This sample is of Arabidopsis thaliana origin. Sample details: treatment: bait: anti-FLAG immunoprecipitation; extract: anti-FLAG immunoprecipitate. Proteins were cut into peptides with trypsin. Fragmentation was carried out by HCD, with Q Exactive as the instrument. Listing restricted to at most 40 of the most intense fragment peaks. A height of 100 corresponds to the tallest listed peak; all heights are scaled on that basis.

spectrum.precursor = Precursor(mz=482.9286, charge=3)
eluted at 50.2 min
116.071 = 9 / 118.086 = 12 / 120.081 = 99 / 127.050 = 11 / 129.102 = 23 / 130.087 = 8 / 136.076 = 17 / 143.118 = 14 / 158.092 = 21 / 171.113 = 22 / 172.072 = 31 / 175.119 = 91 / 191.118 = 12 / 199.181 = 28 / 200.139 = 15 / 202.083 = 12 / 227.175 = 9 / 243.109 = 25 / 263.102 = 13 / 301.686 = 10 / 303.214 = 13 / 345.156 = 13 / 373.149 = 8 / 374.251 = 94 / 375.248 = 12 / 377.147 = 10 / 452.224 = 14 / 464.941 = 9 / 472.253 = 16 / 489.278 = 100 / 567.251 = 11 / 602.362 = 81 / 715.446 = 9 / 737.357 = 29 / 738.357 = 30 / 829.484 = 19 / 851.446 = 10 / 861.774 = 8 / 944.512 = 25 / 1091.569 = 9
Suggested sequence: IGNAFDNIIDAKR
Certainty: 99%
Elemental formula: C63H103N19O20 | Theoretical neutral mass: 1445.7627 Da | Error: +0.9 ppm | Bond coverage: 9 of 12 | Neutral mass: 1445.764 Da | Residues the ladder does not order: I1-G2, N3-F5
Peak assignments:
116.071 = 9 = unassigned / 118.086 = 12 = unassigned / 120.081 = 99 = imm. F / 127.050 = 11 = unassigned / 129.102 = 23 = unassigned / 130.087 = 8 = unassigned / 136.076 = 17 = unassigned / 143.118 = 14 = a2 / 158.092 = 21 = y1-NH3 / 171.113 = 22 = b2 / 172.072 = 31 = int. GN / 175.119 = 91 = y1 / 191.118 = 12 = unassigned / 199.181 = 28 = int. II-CO / 200.139 = 15 = int. AK / 202.083 = 12 = unassigned / 227.175 = 9 = int. II / 243.109 = 25 = int. GNA / 263.102 = 13 = int. FD / 301.686 = 10 = y5 2+ / 303.214 = 13 = y2 / 345.156 = 13 = unassigned / 373.149 = 8 = unassigned / 374.251 = 94 = y3 / 375.248 = 12 = unassigned / 377.147 = 10 = int. FDN / 452.224 = 14 = unassigned / 464.941 = 9 = unassigned / 472.253 = 16 = y4-NH3 / 489.278 = 100 = y4 / 567.251 = 11 = unassigned / 602.362 = 81 = y5 / 715.446 = 9 = y6 / 737.357 = 29 = unassigned / 738.357 = 30 = unassigned / 829.484 = 19 = y7 / 851.446 = 10 = unassigned / 861.774 = 8 = unassigned / 944.512 = 25 = y8 / 1091.569 = 9 = unassigned